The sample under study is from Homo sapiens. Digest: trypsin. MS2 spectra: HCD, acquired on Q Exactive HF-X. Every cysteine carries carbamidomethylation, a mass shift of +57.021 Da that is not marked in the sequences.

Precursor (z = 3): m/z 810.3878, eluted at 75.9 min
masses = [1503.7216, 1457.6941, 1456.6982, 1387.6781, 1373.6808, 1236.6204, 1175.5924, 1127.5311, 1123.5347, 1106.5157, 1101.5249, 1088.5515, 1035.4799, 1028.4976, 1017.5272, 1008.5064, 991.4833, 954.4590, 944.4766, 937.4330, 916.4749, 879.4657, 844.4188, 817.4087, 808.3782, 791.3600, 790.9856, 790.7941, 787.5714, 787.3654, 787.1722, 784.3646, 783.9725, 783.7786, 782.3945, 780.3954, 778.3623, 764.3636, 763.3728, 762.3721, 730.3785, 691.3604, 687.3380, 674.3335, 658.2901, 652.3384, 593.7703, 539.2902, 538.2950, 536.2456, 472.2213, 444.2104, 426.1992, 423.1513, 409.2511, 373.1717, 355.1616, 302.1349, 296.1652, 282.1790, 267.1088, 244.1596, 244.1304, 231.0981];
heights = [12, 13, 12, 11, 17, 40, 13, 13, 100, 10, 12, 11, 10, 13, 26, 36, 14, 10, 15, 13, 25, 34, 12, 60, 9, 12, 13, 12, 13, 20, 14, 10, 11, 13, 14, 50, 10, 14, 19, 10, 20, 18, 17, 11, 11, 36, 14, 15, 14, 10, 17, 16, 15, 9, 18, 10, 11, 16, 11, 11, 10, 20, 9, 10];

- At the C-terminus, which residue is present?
  K = lysine.

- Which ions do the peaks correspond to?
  [(282.18, "y2 +MK[Label:2H(4)]"), (730.38, "y6"), (817.41, "y7 +S"), (916.47, "y8 +V"), (1017.53, "y9 +T"), (1088.55, "y10 +A"), (1175.59, "y11 +S"), (1387.68, "y13 +PD"), (244.13, "b3 +AAT"), (373.17, "b4 +E"), (444.21, "b5 +A"), (1456.70, "y14-H3PO4"), (944.48, "y18-H3PO4++"), (355.16, "b4-H2O"), (426.20, "b5-H2O"), (539.29, "b6-H2O"), (302.13, "int(ATE)"), (423.15, "int(SGYD)"), (1457.69, "y14-H3PO4 iso1")]

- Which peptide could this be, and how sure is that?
  AATEALGEK[Label:2H(4)]S[Phospho]PDSATVSGYDIMK[Label:2H(4)] (99%)